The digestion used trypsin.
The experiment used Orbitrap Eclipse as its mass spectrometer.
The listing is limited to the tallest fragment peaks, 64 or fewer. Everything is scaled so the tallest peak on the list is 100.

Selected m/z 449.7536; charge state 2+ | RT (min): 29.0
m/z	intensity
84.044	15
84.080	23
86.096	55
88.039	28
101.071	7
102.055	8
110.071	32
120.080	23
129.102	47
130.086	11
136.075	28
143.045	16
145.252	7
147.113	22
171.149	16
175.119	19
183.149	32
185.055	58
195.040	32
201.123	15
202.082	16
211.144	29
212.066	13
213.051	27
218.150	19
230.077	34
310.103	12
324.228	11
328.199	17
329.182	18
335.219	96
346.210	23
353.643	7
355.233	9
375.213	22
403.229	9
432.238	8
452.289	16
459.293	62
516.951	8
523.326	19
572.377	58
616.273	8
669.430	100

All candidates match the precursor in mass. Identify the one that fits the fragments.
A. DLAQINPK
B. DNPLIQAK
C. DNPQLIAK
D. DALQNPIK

B; DNPLIQAK. Matching the b and y ions to the spectrum gives 1 for A, 8 for B, 6 for C and 1 for D.

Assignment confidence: 0.99
Fragment assignments: 84.044: Imm-Q-NH3 | 84.080: Imm-K-NH3 | 86.096: Imm-L/I | 88.039: a1+ | 101.071: Imm-Q | 129.102: y1-H2O+ | 130.086: y1-NH3+ | 147.113: y1+ | 183.149: internal PL-CO | 201.123: y2-NH3+ | 202.082: a2+ | 211.144: internal PL | 212.066: b2-H2O+ | 213.051: b2-NH3+ | 218.150: y2+ | 230.077: b2+ | 310.103: b3-NH3+ | 324.228: internal PLI | 328.199: y3-H2O+ | 329.182: y3-NH3+ | 335.219: y6++ | 346.210: y3+ | 355.233: internal LIQ | 452.289: internal PLIQ | 459.293: y4+ | 523.326: internal PLIQA | 572.377: y5+ | 669.430: y6+